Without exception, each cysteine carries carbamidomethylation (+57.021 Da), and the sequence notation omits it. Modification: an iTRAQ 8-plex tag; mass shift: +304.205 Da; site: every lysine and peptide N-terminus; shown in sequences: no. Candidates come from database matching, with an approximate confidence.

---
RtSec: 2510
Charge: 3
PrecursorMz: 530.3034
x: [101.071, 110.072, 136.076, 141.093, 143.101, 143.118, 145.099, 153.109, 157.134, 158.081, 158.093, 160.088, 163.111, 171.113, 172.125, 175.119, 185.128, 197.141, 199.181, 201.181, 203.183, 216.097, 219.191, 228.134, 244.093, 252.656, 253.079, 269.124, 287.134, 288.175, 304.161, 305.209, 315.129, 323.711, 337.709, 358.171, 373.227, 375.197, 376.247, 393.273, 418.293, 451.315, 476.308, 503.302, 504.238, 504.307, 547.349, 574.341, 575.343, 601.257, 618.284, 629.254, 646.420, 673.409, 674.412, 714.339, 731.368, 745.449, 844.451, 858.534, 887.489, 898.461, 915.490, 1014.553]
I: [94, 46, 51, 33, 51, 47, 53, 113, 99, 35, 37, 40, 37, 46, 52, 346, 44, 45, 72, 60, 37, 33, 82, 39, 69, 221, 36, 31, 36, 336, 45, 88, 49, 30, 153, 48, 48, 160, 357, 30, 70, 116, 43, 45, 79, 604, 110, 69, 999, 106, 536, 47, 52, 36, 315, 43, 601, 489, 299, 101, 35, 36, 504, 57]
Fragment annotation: 175.119 = y1, 304.161 = y2, 375.197 = y3, 504.238 = y4, 618.284 = y5, 731.368 = y6, 844.451 = y7, 915.490 = y8, 1014.553 = y9, 376.247 = b1, 504.307 = b2, 575.343 = b3, 674.412 = b4, 745.449 = b5, 858.534 = b6, 158.093 = y1-NH3, 287.134 = y2-NH3, 358.171 = y3-NH3, 601.257 = y5-NH3, 714.339 = y6-NH3, 898.461 = y8-NH3, 476.308 = a2, 547.349 = a3, 646.420 = a4, 143.118 = int. AV-CO, 157.134 = int. AI-CO, 171.113 = int. AV, 185.128 = int. AI, 216.097 = int. NE-CO, 228.134 = int. IN, 244.093 = int. NE, 315.129 = int. NEA, 101.071 = imm Q, 305.209 = intact tag
Best candidate: AQAVAIINEAER 99%
Calculated monoisotopic mass: 1587.8887 Da
Error: -0.2 ppm
Organism: Penaeus vannamei
Order taken from the database: none

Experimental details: The sample was sourced from Penaeus vannamei. Conditions of this sample: material: hepatopancreas; treatment: white spot syndrome virus infection; time: 12 h post infection. Digestion enzyme: trypsin. Instrument for these spectra: Q Exactive HF.